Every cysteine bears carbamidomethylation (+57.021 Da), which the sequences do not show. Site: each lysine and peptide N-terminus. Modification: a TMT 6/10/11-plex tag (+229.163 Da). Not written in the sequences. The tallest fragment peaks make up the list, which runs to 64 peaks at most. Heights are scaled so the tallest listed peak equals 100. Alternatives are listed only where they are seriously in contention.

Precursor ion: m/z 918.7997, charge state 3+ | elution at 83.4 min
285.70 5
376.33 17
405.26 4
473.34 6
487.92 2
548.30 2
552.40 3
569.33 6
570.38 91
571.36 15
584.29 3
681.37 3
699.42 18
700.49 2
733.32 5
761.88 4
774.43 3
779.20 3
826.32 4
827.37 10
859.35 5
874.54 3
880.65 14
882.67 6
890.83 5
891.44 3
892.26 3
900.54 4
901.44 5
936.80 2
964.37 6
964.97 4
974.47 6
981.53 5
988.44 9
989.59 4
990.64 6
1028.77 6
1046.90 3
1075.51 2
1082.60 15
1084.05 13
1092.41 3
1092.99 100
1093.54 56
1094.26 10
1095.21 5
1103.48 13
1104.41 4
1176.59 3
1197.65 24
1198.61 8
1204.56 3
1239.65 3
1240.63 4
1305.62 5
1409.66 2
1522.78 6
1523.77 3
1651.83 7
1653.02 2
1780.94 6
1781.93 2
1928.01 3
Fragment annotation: [(376.33, "y1"), (473.34, "y2"), (570.38, "y3"), (285.70, "y3++"), (699.42, "y4"), (827.37, "y5"), (974.47, "y6"), (487.92, "y6++"), (1103.48, "y7"), (733.32, "b4"), (880.65, "b5"), (981.53, "b6"), (1082.60, "b7"), (1197.65, "b8"), (1409.66, "b10"), (1522.78, "b11"), (761.88, "b11++"), (1651.83, "b12"), (826.32, "b12++"), (1780.94, "b13"), (1928.01, "b14"), (1092.99, "b16++"), (681.37, "y4-H2O"), (569.33, "b3-NH3"), (1084.05, "b16-H2O++"), (571.36, "y3 M+1"), (700.49, "y4 M+1"), (1104.41, "y7 M+1"), (1198.61, "b8 M+1"), (1523.77, "b11 M+1"), (1653.02, "b12 M+1"), (1781.93, "b13 M+1")]
Shortlist:
- LQDFFTTDPDLEEFQEPPK (almost certain)
Modified residues: only the fixed ones | Formula: C121[13C]8H190N24[15N]2O40 | Monoisotopic mass: 2753.3842 Da | Precursor error: -2.5 ppm | Matched intensity: 69% | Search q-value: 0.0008 | From protein: DNA (cytosine-5)-methyltransferase 3B (Dnmt3b, Q3KR45) | Protein's organism: Mus musculus | Neutral mass: 2753.377 Da

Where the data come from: The sample is from Mus musculus. For digestion, trypsin was used. Setup: Orbitrap Eclipse, CID. The fragment scans are low resolution (about ±0.5 m/z).